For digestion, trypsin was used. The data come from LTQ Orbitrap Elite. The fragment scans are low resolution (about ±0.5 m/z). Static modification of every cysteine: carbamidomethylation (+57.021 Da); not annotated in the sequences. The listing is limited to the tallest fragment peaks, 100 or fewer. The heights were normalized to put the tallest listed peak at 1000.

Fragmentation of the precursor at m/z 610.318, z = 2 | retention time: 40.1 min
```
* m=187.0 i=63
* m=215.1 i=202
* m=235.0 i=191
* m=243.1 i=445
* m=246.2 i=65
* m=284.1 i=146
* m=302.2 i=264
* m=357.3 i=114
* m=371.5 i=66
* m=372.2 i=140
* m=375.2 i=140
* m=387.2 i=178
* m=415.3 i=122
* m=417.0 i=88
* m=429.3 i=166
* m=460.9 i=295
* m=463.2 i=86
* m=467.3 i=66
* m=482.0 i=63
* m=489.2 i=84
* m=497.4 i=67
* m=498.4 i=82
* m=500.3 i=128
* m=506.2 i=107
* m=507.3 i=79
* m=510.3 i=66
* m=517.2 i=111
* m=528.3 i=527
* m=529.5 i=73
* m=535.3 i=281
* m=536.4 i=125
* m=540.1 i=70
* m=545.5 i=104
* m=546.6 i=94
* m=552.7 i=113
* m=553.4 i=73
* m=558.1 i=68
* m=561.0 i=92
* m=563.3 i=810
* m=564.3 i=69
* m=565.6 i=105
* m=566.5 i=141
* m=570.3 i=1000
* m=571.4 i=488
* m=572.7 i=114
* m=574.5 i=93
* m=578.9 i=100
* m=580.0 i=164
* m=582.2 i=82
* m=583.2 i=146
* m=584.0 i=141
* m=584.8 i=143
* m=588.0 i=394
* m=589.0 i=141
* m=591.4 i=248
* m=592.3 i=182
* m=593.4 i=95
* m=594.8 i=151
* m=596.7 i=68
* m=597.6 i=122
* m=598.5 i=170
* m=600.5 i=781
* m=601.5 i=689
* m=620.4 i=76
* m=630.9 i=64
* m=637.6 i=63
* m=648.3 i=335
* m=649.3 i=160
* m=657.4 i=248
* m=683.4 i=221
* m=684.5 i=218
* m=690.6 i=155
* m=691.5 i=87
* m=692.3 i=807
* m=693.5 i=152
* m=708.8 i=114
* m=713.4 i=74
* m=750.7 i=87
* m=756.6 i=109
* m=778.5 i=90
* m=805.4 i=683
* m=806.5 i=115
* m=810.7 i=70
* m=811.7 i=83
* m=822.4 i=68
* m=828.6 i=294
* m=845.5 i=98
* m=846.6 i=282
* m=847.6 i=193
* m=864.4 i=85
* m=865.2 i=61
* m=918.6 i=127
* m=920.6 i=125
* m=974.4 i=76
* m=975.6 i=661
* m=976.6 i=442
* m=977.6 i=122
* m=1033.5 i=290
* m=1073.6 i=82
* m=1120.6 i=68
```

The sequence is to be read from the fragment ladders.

The precursor ion (m/z 610.318, charge 2+) has a neutral mass of 1218.621 Da.

y ladder (C-terminus first), start = water + proton (19.018):
y2 246.2: +227.2 = a gap that fits A + R, or K/Q + V, or L/I + N (order open)
y3 375.2: +129.0 = E
y4 506.2: +131.0 = M
y5 563.3: +57.1 = G
y6 692.3: +129.0 = E
y7 805.4: +113.1 = L/I
y8 918.6: +113.2 = L/I
y9 1033.5: +114.9 = D
y10 1120.6: +87.1 = S
The gap from the last y ion to the whole peptide (MH+) is 99.0, which corresponds to V

b series, read from the N-terminus, beginning at a proton (1.007):
b(n) 187.0: +186.0 = a gap that fits W, or A + D, or E + G, or S + V (order open)
b(n) 302.2: +115.2 = D
b(n) 415.3: +113.1 = L/I
b(n) 528.3: +113.0 = L/I
b(n) 657.4: +129.1 = E
b(n) 845.5: +188.1 = a gap that fits G + M, or S + T (order open)
b(n) 974.4: +128.9 = E
b(n) 1073.6: +99.2 = V
End of the b ladder to MH+ - H2O: 128.0 = K/Q

Peptide: VSDLLEGMEVK | calculated mass: 1218.617 Da. The masses do not tell L from I or K from Q, so that choice is not read from the ladders.

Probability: 99%
Peak labels:
y5	563.3
y6	692.3
y7	805.4
b5	528.3
y9	1033.5
b3	302.2
b6	657.4
a4	387.2
y6 iso1	693.5
b3-H2O	284.1
y3	375.2
y8	918.6
b4	415.3
y7 iso1	806.5
y3-H2O	357.3
y4	506.2
b8	845.5
y10^2+	561.0
y4-NH3	489.2
b10	1073.6
b9	974.4
b5 iso1	529.5
y5 iso1	564.3
y10	1120.6
b5-H2O	510.3
y2	246.2
b2	187.0